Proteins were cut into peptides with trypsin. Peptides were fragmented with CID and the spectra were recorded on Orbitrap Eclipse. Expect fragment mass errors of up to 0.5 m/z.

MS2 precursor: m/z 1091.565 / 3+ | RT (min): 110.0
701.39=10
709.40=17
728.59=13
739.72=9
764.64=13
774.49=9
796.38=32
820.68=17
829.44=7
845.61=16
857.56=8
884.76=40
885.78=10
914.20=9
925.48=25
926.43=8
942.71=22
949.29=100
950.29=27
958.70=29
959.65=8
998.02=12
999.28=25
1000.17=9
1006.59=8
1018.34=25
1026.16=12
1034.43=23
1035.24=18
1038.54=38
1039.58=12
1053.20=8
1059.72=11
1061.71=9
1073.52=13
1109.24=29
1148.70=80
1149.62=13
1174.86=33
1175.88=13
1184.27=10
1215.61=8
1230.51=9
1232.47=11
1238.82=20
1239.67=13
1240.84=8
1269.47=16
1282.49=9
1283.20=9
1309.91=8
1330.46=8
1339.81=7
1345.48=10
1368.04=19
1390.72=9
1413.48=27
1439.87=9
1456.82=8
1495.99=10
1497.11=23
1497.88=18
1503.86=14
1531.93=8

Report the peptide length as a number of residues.
Number of residues: 29.

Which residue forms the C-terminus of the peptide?
R (arginine).

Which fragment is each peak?
709.40 y7+; 796.38 y8+; 925.48 y9+; 1038.54 y10+; 1238.82 y12+; 1309.91 y13+; 1006.59 y19++; 774.49 b5+; 845.61 b6+; 958.70 b7+; 1059.72 b8+; 1390.72 b11+; 1503.86 b12+; 1018.34 b17++; 1061.71 b18++; 1174.86 b20++; 1339.81 b24++; 1413.48 b25++; 1456.82 b26++; 1109.24 b19-H2O++; 926.43 y9+ 13C; 959.65 b7+ 13C; 1039.58 y10+ 13C; 1239.67 y12+ 13C

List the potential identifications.
[+304.2071]-TALALAITDSELSDEEASILESGGFSVSR 99%

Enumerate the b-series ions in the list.
b5, b6, b7, b8, b11, b12, b17, b18, b20, b24, b25 and b26.

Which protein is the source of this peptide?
Reticulophagy regulator 2 (RETREG2, Q8NC44), residues 299 to 327.

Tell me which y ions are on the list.
y7, y8, y9, y10, y12, y13 and y19.